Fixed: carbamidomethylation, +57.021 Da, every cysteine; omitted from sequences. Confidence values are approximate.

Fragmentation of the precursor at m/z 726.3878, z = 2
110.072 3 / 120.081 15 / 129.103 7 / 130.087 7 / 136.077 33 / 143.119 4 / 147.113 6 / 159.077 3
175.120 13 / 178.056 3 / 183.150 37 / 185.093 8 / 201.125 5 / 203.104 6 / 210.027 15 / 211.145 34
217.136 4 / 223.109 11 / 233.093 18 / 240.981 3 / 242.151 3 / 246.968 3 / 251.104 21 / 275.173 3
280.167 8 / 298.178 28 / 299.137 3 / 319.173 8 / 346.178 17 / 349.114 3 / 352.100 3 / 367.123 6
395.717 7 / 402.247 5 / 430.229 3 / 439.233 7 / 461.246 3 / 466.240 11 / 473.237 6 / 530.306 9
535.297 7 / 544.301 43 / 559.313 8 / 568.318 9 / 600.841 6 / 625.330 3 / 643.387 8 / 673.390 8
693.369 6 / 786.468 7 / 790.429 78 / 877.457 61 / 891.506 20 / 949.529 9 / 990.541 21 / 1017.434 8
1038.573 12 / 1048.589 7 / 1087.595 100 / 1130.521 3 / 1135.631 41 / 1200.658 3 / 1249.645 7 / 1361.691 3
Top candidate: TTNPFTFLQQVR (confidence 98%)
Mods: none
Molecular formula: C66H102N18O19
Calculated mass: 1450.7569 Da
Explained intensity: 18%
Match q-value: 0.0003
Fragment annotation: 120.081 (immonium F), 175.120 (y1+), 185.093 (b2-H2O+), 203.104 (b2+), 299.137 (b3-H2O+), 402.247 (y3+), 530.306 (y4+), 559.313 (y9-H2O++), 568.318 (y9++), 625.330 (y10++), 643.387 (y5+), 891.506 (y7+), 1038.573 (y8+), 1135.631 (y9+)
Probable co-eluting peptide: YSLPLSPNLFSGR (2+), giving 251.104 (b2+), 319.173 (y3+), 466.240 (y4+), 693.369 (y6+), 877.457 (y8+), 990.541 (y9+), 1087.595 (y10+)

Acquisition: Proteins were digested with trypsin. Data were collected on Q Exactive.